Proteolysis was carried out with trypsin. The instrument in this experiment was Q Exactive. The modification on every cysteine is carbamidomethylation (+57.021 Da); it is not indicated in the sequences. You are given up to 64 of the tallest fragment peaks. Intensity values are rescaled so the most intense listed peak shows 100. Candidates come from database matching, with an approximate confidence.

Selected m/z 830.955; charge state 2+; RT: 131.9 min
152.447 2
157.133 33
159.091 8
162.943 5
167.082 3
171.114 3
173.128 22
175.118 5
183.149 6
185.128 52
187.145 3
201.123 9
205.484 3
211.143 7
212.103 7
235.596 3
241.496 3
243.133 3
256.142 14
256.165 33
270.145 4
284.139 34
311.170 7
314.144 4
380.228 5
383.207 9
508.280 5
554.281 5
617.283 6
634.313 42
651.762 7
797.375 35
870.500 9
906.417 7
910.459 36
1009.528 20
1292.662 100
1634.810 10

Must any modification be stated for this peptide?
Negative.

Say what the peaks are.
- y1 +R, 175.118
- y6, 634.313
- y7 +Y, 797.375
- y8 +L, 910.459
- y9 +V, 1009.528
- y11 +PW, 1292.662
- b2 +AI, 185.128
- b3 +A, 256.165
- y6-NH3, 617.283
- a2, 157.133
- int(LP-CO), 183.149
- int(LP), 211.143
- int(PW-CO), 256.142
- int(PW), 284.139
- int(PWV), 383.207
- imm(W), 159.091

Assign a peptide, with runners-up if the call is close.
AIALPWVLYPTSSSR (0.99)

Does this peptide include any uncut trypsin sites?
Missed cleavages: none.

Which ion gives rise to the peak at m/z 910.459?
m/z 910.459 = y8; the last 8 residues (LYPTSSSR), charge 1+.

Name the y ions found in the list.
y1, y6, y7, y8, y9 and y11.